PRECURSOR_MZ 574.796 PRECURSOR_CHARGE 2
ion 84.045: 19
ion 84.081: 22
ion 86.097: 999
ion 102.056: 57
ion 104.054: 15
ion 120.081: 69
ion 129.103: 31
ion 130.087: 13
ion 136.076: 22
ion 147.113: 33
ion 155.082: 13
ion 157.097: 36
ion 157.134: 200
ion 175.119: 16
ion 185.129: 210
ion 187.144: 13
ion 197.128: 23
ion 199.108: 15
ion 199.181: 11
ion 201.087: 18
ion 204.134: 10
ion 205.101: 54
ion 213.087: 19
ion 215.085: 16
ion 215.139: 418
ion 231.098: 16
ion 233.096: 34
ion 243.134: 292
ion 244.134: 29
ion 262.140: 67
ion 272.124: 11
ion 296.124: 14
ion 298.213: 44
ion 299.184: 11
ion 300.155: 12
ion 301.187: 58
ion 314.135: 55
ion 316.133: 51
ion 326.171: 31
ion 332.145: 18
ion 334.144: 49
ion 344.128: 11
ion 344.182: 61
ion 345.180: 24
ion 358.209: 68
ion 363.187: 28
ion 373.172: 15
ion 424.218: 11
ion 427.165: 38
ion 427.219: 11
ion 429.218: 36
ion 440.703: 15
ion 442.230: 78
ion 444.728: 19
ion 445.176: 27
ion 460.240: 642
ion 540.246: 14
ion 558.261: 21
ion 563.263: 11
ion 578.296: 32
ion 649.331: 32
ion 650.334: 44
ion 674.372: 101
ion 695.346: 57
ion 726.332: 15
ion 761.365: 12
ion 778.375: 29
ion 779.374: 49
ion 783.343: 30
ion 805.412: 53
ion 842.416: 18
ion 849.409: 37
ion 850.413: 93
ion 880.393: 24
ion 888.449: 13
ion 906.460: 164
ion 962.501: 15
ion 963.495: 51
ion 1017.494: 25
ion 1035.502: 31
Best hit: IETMTIPTDK (very strong)
Modifications: none
Calculated monoisotopic mass: 1147.5795 Da
Matched intensity: 69%
From protein: Polyribonucleotide nucleotidyltransferase (pnp, A1B5P9)
Species: Paracoccus denitrificans
Measured neutral mass: 1147.577 Da
Stretches of unproven order: T5-I6
Assigned peaks:
84.045: Imm-E-H2O
84.081: Imm-K-NH3
86.097: Imm-L/I
102.056: Imm-E
104.054: Imm-M
129.103: y1-H2O
130.087: y1-NH3
147.113: y1
199.108: int. PT
205.101: int. TM-CO
213.087: int. ET-H2O
215.085: int. TM-H2O
215.139: a2
231.098: int. ET
233.096: int. TM
243.134: b2
262.140: y2
296.124: int. PTD-H2O
314.135: int. PTD
316.133: int. TMT-H2O
326.171: b3-H2O
334.144: int. TMT
344.182: b3
345.180: y3-H2O
363.187: y3
427.219: int. IPTD
442.230: y4-H2O
444.728: y8-H2O++
460.240: y4
558.261: b5-H2O
674.372: y6
805.412: y7
888.449: y8-H2O
906.460: y8
1017.494: y9-H2O
1035.502: y9

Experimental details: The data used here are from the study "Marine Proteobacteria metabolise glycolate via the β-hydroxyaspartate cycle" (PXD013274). The sample was obtained from Paracoccus denitrificans PD1222. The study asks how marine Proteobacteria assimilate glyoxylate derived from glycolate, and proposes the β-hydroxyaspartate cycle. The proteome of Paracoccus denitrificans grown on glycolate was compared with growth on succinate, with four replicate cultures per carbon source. Experimental condition: strain: PD1222; material: cells; time: mid-exponential phase; extract: SDS lysate, tryptic peptides (SP3). Digestion: trypsin. Instrument: Q Exactive.